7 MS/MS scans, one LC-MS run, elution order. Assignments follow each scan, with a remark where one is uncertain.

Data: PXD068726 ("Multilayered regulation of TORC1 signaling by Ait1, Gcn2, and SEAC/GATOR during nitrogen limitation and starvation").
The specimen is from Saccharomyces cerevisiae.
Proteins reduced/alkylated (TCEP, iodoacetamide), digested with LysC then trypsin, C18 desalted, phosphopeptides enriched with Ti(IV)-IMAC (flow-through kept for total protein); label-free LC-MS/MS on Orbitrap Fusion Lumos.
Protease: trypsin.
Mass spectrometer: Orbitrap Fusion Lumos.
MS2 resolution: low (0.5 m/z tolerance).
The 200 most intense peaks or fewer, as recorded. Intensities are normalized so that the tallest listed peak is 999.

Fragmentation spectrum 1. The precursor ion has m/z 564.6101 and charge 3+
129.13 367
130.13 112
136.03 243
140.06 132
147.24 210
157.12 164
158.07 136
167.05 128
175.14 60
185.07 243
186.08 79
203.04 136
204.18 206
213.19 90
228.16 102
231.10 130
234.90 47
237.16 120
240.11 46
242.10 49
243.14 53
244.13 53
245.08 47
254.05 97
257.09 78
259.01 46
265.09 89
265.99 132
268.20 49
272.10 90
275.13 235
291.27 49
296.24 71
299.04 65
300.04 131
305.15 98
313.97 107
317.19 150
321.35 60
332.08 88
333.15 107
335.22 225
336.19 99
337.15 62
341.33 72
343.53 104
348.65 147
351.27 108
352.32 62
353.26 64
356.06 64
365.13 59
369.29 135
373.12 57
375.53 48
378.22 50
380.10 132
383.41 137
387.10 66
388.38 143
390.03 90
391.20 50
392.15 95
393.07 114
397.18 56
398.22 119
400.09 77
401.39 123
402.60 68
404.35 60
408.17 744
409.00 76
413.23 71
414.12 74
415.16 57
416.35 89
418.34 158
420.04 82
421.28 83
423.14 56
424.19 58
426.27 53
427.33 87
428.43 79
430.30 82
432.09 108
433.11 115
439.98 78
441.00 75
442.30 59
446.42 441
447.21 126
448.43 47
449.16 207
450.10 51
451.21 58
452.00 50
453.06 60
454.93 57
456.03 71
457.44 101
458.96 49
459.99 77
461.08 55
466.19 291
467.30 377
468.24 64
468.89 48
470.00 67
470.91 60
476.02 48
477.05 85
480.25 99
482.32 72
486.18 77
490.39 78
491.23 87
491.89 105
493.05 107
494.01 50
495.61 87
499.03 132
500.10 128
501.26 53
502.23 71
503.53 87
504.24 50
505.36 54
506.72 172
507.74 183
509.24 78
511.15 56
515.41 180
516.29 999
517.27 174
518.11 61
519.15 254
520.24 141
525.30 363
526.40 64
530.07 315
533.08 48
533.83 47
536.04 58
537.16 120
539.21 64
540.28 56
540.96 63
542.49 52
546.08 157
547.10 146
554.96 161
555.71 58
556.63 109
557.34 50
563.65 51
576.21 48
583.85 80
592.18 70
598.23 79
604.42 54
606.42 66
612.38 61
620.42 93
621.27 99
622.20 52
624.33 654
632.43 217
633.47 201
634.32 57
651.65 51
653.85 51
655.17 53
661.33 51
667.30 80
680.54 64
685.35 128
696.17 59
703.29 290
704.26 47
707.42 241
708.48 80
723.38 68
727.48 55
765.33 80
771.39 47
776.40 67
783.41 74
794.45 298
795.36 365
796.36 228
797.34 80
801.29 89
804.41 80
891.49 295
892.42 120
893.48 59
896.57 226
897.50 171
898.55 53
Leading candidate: KHS(+79.97)PPSSPSSTTTLGK (85%) or KHSPPSS(+79.97)PSSTTTLGK (5%)
Positional isomers that this scan does not fully resolve.
Elemental formula: C68H115N20O28P
Precursor error: +9.3 ppm
Cleavages seen: 8 of 15
Labelled peaks (best match): y1-H2O = 129.13; y2 = 204.18; y3 = 317.19; b3-H3PO4 = 335.22; y4 = 418.34; b3 = 433.11; y9++ = 446.42; y6 = 620.42; y7 = 707.42; y7 isotope = 708.48; y8 = 794.45; b7 = 801.29; y9 = 891.49; y9 isotope = 892.42

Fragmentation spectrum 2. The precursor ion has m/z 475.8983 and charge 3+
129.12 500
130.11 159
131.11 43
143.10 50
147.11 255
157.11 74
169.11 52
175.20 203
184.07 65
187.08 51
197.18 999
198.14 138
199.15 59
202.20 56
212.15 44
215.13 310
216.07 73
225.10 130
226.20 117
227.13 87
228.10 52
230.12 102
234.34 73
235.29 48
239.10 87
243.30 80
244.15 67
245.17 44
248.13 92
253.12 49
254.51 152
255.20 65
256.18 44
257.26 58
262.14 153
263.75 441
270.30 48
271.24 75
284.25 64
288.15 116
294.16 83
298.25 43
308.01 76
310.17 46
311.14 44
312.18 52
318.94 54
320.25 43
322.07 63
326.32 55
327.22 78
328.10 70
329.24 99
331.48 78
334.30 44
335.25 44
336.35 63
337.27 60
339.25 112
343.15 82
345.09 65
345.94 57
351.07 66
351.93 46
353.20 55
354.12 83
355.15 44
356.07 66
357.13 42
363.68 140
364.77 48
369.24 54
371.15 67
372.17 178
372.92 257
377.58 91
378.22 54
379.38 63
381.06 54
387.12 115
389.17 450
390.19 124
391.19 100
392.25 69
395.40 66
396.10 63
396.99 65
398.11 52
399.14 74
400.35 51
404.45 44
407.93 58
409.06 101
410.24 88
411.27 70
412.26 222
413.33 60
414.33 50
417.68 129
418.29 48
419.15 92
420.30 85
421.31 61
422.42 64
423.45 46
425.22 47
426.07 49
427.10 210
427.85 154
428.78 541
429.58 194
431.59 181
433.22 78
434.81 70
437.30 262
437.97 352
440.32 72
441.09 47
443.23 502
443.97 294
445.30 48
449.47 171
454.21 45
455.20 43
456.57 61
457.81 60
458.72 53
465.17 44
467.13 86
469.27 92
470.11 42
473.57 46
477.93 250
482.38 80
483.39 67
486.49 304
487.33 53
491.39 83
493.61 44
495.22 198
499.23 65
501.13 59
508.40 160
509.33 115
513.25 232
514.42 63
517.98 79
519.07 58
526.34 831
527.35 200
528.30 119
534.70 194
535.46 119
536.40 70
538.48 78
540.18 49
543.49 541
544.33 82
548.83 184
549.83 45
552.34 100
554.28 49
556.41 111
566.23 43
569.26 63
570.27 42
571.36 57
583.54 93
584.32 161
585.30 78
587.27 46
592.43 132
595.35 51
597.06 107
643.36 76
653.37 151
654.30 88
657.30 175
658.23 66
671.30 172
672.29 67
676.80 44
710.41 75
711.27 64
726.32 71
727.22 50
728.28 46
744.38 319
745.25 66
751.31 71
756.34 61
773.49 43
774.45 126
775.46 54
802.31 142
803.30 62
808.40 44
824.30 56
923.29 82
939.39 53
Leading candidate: RVSST(+79.97)ASMHTLR (55%) or RVSS(+79.97)TASMHTLR (35%) or RVS(+79.97)STASMHTLR (5%)
Positional isomers that this scan does not fully resolve.
Labelled peaks (best match): a1 = 129.12; y1 = 175.20; y4++ = 263.75; y2 = 288.15; b3 = 343.15; y6++ = 372.92; y3 = 389.17; y3 isotope = 390.19; precursor-H3PO4+++ = 443.23; b5-H3PO4 = 513.25; b5-H3PO4 isotope = 514.42; y4 = 526.34; y4 isotope = 527.35; b6-H3PO4 = 584.32; b6-H3PO4 isotope = 585.30; y5 = 657.30; y5 isotope = 658.23; y6 = 744.38; y6 isotope = 745.25

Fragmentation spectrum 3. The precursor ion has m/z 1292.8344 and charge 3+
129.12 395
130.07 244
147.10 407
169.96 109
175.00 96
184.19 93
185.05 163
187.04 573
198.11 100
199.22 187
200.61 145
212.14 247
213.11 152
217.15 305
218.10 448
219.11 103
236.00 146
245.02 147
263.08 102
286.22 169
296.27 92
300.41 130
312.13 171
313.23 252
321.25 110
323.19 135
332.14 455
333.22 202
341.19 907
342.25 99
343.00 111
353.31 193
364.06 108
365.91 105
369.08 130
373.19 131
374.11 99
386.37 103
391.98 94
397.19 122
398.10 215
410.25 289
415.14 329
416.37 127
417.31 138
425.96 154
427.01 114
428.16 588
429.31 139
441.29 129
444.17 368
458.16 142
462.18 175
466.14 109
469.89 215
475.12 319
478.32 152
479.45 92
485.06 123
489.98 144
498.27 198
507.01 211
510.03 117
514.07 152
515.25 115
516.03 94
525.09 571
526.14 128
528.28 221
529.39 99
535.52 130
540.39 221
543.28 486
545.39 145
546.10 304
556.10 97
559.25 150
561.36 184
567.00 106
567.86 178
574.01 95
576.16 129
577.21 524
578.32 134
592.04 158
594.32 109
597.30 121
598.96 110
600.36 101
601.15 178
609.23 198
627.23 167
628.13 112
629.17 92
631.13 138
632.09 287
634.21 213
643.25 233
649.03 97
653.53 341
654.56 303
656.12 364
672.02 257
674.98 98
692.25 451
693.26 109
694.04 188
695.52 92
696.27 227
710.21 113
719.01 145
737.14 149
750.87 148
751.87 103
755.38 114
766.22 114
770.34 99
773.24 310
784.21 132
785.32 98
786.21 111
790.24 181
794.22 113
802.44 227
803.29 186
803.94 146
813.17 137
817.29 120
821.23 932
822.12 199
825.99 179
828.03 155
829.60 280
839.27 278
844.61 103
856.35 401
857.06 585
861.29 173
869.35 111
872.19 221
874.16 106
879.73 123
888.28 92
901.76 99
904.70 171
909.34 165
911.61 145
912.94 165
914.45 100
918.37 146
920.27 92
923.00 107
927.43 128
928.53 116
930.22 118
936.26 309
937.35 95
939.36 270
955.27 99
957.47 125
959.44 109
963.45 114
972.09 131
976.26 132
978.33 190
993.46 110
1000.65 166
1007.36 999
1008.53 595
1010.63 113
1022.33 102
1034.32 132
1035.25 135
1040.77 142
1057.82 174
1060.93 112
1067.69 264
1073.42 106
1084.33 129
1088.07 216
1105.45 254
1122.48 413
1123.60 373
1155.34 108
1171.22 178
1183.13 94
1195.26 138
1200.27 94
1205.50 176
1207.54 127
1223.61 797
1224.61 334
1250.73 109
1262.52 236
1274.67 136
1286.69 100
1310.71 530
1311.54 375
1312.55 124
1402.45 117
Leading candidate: GNGESDETTTDNNNSGNSNSNSNQQSTDADEDDEDAK (90%)
Elemental formula: C142H218N48O80
Precursor error: +9.0 ppm
Cleavages seen: 11 of 36
Labelled peaks: y1-H2O = 129.12; y1 = 147.10; y2 = 218.10; b5-NH3 = 428.16; b5-NH3 isotope = 429.31; y4 = 462.18; y5-H2O = 559.25; y5 = 577.21; y5 isotope = 578.32; y6 = 692.25; y6 isotope = 693.26; b8-NH3 = 773.24; b8 = 790.24; y7 = 821.23; y7 isotope = 822.12; y8 = 936.26; y8 isotope = 937.35; y9 = 1007.36; y9 isotope = 1008.53; y10 = 1122.48; y11 = 1223.61; y11 isotope = 1224.61

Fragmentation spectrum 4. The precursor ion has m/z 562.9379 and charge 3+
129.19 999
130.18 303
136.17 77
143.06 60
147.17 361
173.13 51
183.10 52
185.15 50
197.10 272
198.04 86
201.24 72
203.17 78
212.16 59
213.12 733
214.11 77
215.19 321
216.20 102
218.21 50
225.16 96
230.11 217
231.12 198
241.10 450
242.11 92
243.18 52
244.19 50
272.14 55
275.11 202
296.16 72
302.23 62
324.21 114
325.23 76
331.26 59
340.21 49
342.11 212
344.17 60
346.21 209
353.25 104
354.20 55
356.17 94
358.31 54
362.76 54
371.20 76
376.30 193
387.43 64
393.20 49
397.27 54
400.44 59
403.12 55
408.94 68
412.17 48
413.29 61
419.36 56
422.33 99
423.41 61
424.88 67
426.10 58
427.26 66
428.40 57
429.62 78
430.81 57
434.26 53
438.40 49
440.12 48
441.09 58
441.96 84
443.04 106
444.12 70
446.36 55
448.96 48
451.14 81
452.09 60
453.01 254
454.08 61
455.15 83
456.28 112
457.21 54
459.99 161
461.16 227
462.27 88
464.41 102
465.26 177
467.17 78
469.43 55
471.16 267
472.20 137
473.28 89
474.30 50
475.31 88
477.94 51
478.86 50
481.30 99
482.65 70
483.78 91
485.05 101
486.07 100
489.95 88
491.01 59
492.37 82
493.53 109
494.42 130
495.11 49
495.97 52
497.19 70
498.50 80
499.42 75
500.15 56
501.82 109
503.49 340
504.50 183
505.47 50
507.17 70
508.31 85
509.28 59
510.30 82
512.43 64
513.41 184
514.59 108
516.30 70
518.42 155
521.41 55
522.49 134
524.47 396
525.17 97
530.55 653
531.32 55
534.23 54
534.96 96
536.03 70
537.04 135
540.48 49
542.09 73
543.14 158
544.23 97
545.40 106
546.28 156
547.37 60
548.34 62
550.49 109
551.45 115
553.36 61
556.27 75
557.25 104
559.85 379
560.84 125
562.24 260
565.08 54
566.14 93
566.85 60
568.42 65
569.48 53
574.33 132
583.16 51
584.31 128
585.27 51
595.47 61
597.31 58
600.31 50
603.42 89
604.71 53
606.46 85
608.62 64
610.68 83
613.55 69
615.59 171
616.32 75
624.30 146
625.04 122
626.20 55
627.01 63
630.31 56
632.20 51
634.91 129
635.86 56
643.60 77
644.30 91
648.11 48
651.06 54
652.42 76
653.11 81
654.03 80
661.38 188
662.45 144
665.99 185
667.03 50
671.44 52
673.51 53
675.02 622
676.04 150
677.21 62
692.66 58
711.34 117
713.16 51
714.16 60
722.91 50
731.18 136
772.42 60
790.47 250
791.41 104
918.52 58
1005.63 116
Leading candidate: (+42.01)-S(+79.97)ETELSKEDAVTKK (85%) or (+42.01)-SETELS(+79.97)KEDAVTKK (10%)
Positional isomers that this scan does not fully resolve.
Elemental formula: C67H116N17O31P
Precursor error: +9.4 ppm
Cleavages seen: 10 of 13
Labelled peaks (best match): y1-H2O = 129.19; y1 = 147.17; b2-H3PO4 = 241.10; b3-H3PO4 = 342.11; y3 = 376.30; a3 = 412.17; b3 = 440.12; y8++ = 459.99; b4-H3PO4 = 471.16; y4 = 475.31; y9++ = 503.49; b9-H3PO4++ = 522.49; precursor-H3PO4+++ = 530.55; y10++ = 559.85; b5-H3PO4 = 584.31; b5-H3PO4 isotope = 585.27; y11++ = 624.30; y6 = 661.38; y12++ = 675.02; y7 = 790.47; y7 isotope = 791.41; y8 = 918.52; y9 = 1005.63

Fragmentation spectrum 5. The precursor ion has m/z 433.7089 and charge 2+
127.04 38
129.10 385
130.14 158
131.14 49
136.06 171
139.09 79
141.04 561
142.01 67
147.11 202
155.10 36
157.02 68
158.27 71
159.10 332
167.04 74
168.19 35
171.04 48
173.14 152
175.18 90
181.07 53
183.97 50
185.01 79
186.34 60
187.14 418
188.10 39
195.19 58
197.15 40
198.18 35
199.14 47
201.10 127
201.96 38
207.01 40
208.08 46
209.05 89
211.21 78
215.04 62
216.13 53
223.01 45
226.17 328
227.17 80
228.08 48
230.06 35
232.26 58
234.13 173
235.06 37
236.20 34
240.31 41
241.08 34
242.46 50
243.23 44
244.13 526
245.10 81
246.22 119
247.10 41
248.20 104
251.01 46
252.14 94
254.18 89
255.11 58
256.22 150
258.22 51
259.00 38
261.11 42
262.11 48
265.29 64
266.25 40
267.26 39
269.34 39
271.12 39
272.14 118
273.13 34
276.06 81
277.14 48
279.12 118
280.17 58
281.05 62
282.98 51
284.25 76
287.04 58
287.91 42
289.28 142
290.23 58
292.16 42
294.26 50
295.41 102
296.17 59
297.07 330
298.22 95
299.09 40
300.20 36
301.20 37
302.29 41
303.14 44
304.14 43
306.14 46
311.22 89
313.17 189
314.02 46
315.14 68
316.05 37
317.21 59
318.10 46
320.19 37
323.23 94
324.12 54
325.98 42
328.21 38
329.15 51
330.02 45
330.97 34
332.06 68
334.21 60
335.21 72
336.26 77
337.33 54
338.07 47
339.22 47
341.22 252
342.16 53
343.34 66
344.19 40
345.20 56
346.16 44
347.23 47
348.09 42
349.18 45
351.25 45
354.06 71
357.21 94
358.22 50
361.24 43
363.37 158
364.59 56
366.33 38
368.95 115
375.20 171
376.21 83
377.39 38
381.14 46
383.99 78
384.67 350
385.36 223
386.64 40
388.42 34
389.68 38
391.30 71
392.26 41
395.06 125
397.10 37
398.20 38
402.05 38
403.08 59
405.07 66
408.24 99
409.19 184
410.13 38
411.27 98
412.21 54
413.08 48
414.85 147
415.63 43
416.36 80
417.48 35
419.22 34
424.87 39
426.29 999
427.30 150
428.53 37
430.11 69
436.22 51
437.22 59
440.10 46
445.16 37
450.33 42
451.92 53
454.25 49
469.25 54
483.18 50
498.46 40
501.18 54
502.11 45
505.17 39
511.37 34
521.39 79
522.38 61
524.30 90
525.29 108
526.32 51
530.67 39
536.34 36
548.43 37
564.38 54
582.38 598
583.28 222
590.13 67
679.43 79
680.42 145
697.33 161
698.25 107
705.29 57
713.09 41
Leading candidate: ADGVLS(+79.97)PK (99%)
Elemental formula: C34H60N9O15P
Precursor error: +9.9 ppm
Cleavages seen: 4 of 7
Labelled peaks: y1-H2O = 129.10; y1 = 147.11; a2 = 159.10; b2 = 187.14; y2-H2O or b3-H2O = 226.17; y2 or b3 = 244.13; y3-H3PO4 = 313.17; precursor-H3PO4++ = 384.67; y3 = 411.27; y4-H3PO4 = 426.29; y4-H3PO4 isotope = 427.30; y4 = 524.30; b6-H3PO4 or y5-H3PO4 = 525.29; y6-H3PO4 = 582.38; y6-H3PO4 isotope = 583.28; y6 = 680.42; y7-H3PO4 = 697.33

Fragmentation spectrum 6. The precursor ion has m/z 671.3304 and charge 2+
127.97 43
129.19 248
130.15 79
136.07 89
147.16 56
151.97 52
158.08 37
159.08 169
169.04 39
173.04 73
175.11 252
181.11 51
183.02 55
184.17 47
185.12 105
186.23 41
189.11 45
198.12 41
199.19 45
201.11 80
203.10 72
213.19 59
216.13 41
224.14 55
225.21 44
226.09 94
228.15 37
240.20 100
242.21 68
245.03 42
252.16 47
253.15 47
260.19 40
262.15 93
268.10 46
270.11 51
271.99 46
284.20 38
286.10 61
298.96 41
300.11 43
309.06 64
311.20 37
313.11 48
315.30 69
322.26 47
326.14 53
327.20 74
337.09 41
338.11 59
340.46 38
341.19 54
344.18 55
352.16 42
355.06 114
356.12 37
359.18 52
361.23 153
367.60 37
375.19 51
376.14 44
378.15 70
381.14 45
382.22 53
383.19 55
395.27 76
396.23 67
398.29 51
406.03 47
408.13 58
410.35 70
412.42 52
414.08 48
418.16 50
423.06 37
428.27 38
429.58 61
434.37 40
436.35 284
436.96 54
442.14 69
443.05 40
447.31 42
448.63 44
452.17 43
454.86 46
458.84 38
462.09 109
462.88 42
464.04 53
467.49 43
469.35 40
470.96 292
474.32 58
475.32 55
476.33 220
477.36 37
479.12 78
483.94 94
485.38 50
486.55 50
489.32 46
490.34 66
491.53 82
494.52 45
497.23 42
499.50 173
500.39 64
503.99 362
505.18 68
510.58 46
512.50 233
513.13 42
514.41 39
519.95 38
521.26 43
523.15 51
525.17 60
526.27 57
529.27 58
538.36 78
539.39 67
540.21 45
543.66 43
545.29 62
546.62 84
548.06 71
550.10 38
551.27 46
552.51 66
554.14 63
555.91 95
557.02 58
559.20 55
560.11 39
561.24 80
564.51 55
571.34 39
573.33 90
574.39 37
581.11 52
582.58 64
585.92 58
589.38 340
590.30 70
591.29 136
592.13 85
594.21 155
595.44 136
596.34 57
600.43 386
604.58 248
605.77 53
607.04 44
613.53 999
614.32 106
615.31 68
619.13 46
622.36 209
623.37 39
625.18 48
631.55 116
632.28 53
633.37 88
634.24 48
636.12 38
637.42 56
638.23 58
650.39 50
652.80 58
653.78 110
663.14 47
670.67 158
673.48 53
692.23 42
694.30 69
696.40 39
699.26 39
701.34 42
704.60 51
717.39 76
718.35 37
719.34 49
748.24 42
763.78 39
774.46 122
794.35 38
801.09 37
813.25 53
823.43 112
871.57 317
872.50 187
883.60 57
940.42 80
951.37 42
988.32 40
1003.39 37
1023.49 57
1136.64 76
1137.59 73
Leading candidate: DSTS(+79.97)PGKLTLSR (85%) or DST(+79.97)SPGKLTLSR (10%)
Positional isomers that this scan does not fully resolve.
Elemental formula: C52H93N16O23P
Precursor error: +9.3 ppm
Cleavages seen: 9 of 11
Labelled peaks (best match): y1 or a2 = 175.11; b2-H2O = 185.12; b2 = 203.10; y2 = 262.15; b3-H2O = 286.10; y3 = 375.19; y8++ = 436.35; b4 or y9-H3PO4++ = 470.96; y4 = 476.33; y4 isotope = 477.36; y5 = 589.38; y5 isotope = 590.30; y11++ = 613.53; precursor-H3PO4++ = 622.36; b6 = 625.18; y7 = 774.46; y8 = 871.57; y8 isotope = 872.50

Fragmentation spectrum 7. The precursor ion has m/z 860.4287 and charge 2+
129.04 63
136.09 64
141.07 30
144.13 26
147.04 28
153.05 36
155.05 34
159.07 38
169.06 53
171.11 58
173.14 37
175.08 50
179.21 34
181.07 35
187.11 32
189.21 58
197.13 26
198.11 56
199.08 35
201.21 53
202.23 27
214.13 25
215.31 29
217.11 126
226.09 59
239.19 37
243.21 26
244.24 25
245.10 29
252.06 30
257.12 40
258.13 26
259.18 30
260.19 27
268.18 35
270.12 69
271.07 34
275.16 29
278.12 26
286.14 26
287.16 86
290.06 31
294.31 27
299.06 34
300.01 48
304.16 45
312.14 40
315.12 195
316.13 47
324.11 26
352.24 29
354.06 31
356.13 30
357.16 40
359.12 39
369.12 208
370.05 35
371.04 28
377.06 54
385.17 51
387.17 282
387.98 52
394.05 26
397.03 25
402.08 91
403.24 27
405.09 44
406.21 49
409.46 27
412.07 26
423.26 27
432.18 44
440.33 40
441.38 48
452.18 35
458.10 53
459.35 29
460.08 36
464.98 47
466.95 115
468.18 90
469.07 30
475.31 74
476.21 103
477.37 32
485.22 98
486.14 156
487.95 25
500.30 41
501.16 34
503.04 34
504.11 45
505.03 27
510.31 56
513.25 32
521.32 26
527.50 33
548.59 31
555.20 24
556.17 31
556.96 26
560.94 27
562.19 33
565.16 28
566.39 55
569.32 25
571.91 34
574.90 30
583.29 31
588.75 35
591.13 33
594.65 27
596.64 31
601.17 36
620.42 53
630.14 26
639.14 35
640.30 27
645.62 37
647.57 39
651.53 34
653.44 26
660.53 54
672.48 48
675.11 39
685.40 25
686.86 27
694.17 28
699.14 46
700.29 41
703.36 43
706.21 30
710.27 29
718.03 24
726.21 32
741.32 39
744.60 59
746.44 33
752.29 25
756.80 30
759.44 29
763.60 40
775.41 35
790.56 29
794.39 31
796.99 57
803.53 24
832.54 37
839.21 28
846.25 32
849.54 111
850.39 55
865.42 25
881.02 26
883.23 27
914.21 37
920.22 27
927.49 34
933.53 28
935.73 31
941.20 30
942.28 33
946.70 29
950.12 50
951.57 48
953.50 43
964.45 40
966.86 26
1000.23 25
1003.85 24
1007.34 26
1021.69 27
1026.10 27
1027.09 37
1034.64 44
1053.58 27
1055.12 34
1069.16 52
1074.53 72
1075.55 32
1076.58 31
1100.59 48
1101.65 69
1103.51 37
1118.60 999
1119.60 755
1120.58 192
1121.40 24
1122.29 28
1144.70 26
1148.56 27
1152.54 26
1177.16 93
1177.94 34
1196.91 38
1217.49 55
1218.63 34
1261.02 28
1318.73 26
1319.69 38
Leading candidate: S(+79.97)FSTVPATPLTYSLR (98%)
Elemental formula: C75H119N18O26P
Precursor error: +8.6 ppm
Cleavages seen: 6 of 14
Labelled peaks: imm(Y) = 136.09; y1 = 175.08; b2-H3PO4 = 217.11; a2 = 287.16; b3-H3PO4 = 304.16; b2 = 315.12; b3 = 402.08; b3 isotope = 403.24; b4-H3PO4 = 405.09; y8-H2O++ = 466.95; y8++ = 476.21; b4-H2O = 485.22; b4-NH3 = 486.14; y7 = 849.54; y7 isotope = 850.39; y10 = 1118.60; y10 isotope = 1119.60; y12 = 1318.73